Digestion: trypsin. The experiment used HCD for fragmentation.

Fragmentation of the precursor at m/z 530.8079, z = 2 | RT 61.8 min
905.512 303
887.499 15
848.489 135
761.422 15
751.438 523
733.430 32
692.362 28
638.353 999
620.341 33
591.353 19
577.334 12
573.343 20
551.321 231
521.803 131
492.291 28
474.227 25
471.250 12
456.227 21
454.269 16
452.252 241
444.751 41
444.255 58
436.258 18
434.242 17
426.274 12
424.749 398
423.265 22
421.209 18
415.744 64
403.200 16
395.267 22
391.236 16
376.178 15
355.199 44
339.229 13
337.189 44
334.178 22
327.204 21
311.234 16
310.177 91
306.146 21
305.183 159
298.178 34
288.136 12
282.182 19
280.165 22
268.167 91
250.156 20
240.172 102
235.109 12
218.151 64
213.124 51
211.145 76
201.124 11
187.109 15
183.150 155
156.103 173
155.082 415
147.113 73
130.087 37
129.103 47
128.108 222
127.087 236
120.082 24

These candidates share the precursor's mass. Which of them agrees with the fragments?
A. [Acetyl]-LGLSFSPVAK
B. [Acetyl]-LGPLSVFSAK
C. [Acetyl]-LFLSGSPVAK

Best fit: B
A count of matched b and y ions gives 7 for A, 14 for B and 4 for C.

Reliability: 99%
Peak identities: 120.082 = imm F; 127.087 = int. GP-CO; 128.108 = a1+; 129.103 = y1-H2O+; 130.087 = y1-NH3+; 147.113 = y1+; 155.082 = int. GP; 156.103 = b1+; 183.150 = int. PL-CO; 187.109 = int. SV; 201.124 = y2-NH3+; 211.145 = int. PL; 213.124 = b2+; 218.151 = y2+; 235.109 = int. FS; 268.167 = int. GPL; 280.165 = int. PLS-H2O; 282.182 = a3+; 288.136 = int. FSA-H2O; 298.178 = int. PLS; 305.183 = y3+; 306.146 = int. FSA; 310.177 = b3+; 334.178 = int. SVF; 355.199 = int. GPLS; 395.267 = a4+; 415.744 = y8-H2O++; 421.209 = int. SVFS; 423.265 = b4+; 424.749 = y8++; 434.242 = y4-H2O+; 444.255 = y9-H2O++; 444.751 = y9-NH3++; 452.252 = y4+; 521.803 = p-H2O++; 551.321 = y5+; 591.353 = b6-H2O+; 620.341 = y6-H2O+; 638.353 = y6+; 733.430 = y7-H2O+; 751.438 = y7+; 848.489 = y8+; 887.499 = y9-H2O+; 905.512 = y9+